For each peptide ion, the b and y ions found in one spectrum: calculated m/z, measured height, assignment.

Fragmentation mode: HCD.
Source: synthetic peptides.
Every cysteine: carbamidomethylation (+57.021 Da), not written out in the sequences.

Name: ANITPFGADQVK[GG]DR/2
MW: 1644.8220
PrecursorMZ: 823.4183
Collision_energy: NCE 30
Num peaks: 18
175.119 6 y1+
186.087 47 b2+
290.146 3 y2+
299.171 25 b3+
400.219 27 b4+
532.284 8 y3+
575.286 5 y9++
623.812 58 y10++
631.352 4 y4+
674.336 20 y11++
759.411 13 y5+
874.438 10 y6+
945.475 8 y7+
1002.496 28 y8+
1149.565 13 y9+
1246.617 100 y10+
1347.665 11 y11+
1460.749 1 y12+

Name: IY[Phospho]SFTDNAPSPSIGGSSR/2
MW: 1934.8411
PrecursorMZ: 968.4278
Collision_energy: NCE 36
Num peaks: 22
175.119 5 y1+
262.151 2 y2+
349.183 2 y3+
357.121 31 b2+
406.204 3 y4+
444.153 17 b3+
463.226 20 y5+
576.310 5 y6+
591.221 2 b4+
663.342 3 y7+
692.269 1 b5+
760.395 26 y8+
807.296 2 b6+
847.427 8 y9+
944.480 100 y10+
992.376 3 b8+
1015.517 20 y11+
1129.560 18 y12+
1244.587 12 y13+
1345.634 11 y14+
1492.703 2 y15+
1579.735 4 y16+

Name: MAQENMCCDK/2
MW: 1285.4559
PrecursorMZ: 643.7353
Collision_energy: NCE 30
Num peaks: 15
147.113 13 y1+
203.085 34 b2+
262.140 13 y2+
331.143 32 b3+
422.170 31 y3+
460.186 9 b4+
542.696 14 y8++
574.229 6 b5+
578.215 9 y9++
582.201 69 y4+
713.242 38 y5+
827.284 75 y6+
956.327 100 y7+
1084.386 50 y8+
1155.423 41 y9+

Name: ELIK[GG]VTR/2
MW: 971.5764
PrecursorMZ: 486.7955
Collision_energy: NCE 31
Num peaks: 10
175.119 16 y1+
243.134 26 b2+
276.167 42 y2+
309.190 11 y4++
365.732 36 y5++
375.235 66 y3+
422.274 7 y6++
617.373 100 y4+
730.457 71 y5+
843.541 4 y6+

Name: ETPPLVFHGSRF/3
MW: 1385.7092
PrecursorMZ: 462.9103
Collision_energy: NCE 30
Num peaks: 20
166.086 3 y1+
231.098 5 b2+
302.154 53 y5++
322.187 4 y2+
328.150 30 b3+
375.688 22 y6++
409.219 7 y3+
425.222 19 y7++
466.241 78 y4+
481.764 13 y8++
530.290 100 y9++
538.287 20 b5+
603.300 78 y5+
629.341 29 y11++
637.356 15 b6+
750.368 73 y6+
784.424 5 b7+
849.437 37 y7+
962.521 12 y8+
1059.573 11 y9+

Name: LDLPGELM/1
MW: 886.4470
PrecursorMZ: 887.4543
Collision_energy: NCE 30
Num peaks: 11
150.058 4 y1+
229.118 12 b2+
263.142 5 y2+
342.202 7 b3+
439.255 2 b4+
449.206 3 y4+
496.277 2 b5+
546.259 100 y5+
625.319 17 b6+
659.343 11 y6+
738.403 5 b7+

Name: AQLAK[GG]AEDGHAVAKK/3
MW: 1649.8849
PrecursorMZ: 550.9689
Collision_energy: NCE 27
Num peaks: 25
147.113 5 y1+
200.103 41 b2+
275.208 1 y2+
313.187 10 b3+
346.245 3 y3+
355.719 5 y7++
384.224 2 b4+
413.233 1 y8++
445.313 2 y4+
477.754 2 y9++
513.272 12 y10++
516.350 3 y5+
603.797 1 b11++
626.362 3 b5+
634.341 20 y11++
653.331 2 b12++
669.860 52 y12++
710.431 3 y7+
726.402 100 y13++
752.897 1 b14++
825.458 2 y8+
826.442 2 b7+
941.469 2 b8+
954.500 3 y9+
1025.537 5 y10+